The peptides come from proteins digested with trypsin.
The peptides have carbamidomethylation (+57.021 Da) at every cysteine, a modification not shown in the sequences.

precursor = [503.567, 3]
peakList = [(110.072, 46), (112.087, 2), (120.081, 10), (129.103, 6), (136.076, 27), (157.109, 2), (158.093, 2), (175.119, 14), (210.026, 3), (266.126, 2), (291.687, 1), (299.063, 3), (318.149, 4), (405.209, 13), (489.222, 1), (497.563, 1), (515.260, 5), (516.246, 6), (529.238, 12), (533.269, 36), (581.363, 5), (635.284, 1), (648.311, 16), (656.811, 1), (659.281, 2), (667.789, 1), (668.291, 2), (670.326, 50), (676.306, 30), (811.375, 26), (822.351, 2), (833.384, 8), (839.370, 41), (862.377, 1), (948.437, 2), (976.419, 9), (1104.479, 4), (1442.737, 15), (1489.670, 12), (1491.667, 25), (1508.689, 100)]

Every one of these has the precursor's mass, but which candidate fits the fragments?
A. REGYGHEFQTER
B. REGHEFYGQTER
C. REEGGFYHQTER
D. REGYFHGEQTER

The peptide is REEGGFYHQTER (C). b and y ions with a match: 6 for A, 6 for B, 11 for C and 6 for D.

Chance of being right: 0.99
Fragment matches:
* 1508.689 = p
* 670.326 = y5
* 110.072 = imm(H)
* 839.370 = b7
* 533.269 = y4
* 676.306 = b6
* 136.076 = imm(Y)
* 811.375 = a7
* 648.311 = a6
* 175.119 = y1
* 405.209 = y3
* 529.238 = b5
* 120.081 = imm(F)
* 976.419 = b8
* 833.384 = y6
* 516.246 = y4-NH3
* 515.260 = y4-H2O
* 1104.479 = b9
* 668.291 = y11-NH3++
* 948.437 = a8
* 659.281 = b6-NH3
* 822.351 = b7-NH3
* 158.093 = y1-NH3
* 112.087 = imm(R-NH3)
* 157.109 = y1-H2O
* 266.126 = int(HQ)
* 667.789 = b11++
* 497.563 = p-H2O+++